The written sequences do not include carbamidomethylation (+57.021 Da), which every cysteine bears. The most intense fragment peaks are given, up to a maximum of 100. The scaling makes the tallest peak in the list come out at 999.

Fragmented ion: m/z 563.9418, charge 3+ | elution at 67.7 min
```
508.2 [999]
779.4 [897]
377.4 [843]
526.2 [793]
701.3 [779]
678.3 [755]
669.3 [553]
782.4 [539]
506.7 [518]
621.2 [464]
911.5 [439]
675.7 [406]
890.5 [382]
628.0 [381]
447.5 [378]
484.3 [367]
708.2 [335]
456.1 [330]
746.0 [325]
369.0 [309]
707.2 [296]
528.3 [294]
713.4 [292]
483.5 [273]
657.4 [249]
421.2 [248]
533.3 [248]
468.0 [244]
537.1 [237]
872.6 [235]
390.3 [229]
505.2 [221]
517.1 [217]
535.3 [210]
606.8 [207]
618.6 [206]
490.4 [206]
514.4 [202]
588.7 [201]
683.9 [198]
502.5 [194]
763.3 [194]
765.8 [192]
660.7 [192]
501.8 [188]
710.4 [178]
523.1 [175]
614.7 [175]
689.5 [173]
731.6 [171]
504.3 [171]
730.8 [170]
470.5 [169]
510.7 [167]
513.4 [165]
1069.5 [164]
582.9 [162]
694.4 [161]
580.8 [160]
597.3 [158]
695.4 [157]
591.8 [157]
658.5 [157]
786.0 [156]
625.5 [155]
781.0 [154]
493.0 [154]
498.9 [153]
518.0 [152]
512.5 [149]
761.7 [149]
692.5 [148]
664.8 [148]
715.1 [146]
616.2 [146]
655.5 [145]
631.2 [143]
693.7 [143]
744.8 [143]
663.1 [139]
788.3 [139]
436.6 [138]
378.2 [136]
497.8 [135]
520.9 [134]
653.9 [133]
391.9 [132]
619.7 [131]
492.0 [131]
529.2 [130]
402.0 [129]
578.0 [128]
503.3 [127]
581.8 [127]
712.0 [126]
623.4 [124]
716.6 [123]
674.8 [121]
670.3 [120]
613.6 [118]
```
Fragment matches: {"y3 +TEK": 377.4, "y4 +M": 508.2, "y5 +I": 621.2, "y6 +G": 678.3, "y7 +T": 779.4, "y12++": 710.4, "b5": 669.3, "b6 +I": 782.4, "b7 +E": 911.5, "b7++": 456.1, "b8++ +T": 506.7, "b9 +G": 1069.5, "b9++": 535.3, "b10++ +I": 591.8, "b11++ +M": 657.4, "b12++ +T": 708.2, "y7++ or a3": 390.3, "y3 13C": 378.2, "b5 13C": 670.3}
Match: (+27.99)-LEFHNIETGIMTEK
Conf.: 75%
Observed mass: 1688.804 Da

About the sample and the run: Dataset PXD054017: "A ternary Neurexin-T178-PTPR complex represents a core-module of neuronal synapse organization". Species listed for the study: Mus musculus and Rattus norvegicus. Sample conditions: material: brain membrane fraction; treatment: affinity purification with anti-NRX3; method: Orbitrap Elite, CID top10. Cleaved with trypsin. These are CID spectra. The fragment scans are low resolution (about ±0.5 m/z).